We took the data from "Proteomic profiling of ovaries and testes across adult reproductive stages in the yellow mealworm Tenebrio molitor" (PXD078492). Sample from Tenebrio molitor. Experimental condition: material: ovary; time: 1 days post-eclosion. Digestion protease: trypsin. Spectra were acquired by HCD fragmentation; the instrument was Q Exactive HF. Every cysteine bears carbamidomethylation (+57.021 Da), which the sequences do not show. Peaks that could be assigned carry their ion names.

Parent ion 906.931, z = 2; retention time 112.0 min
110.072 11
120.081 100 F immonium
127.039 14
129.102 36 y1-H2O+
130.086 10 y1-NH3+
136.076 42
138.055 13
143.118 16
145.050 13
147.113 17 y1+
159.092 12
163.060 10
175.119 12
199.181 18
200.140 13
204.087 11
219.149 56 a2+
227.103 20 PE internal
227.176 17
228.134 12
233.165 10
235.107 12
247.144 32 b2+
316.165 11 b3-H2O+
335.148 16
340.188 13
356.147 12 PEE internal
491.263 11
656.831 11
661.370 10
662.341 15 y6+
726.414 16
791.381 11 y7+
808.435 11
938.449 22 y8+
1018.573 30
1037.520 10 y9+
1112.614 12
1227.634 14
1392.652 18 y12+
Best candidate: FVSSPEEVFESIEEGK (prob. 90%)
Mods: none
Matched intensity: 49%
Organism: Tenebrio molitor